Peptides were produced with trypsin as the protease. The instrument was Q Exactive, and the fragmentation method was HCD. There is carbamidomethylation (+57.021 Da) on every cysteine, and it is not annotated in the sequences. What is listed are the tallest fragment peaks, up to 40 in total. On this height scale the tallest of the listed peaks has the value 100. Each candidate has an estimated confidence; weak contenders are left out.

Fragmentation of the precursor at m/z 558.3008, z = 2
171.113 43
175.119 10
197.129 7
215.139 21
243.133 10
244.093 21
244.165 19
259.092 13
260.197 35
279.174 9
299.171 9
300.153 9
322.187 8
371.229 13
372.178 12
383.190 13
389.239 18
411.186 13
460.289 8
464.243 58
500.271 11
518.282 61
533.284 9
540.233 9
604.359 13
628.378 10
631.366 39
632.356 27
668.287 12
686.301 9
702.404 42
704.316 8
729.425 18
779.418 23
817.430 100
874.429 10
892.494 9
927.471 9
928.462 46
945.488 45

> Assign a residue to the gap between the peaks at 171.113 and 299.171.
The separation is 128.058, consistent with glutamine (Q) at residue mass 128.059.

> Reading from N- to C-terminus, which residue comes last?
That is lysine (K).

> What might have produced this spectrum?
  GLQDAIEEIK (prob. 99%)

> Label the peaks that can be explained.
b2+ (171.113) | int(IE-CO) (215.139) | int(IE) (243.133) | int(QD) (244.093) | int(EE) (259.092) | y2+ (260.197) | b3+ (299.171) | int(DAI) (300.153) | y3-H2O+ (371.229) | int(IEE) (372.178) | y3+ (389.239) | y8-H2O++ (464.243) | y4-H2O+ (500.271) | y4+ (518.282) | y5+ (631.366) | y6+ (702.404) | y7+ (817.430) | y8-H2O+ (927.471) | y8-NH3+ (928.462) | y8+ (945.488)

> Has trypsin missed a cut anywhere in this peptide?
No.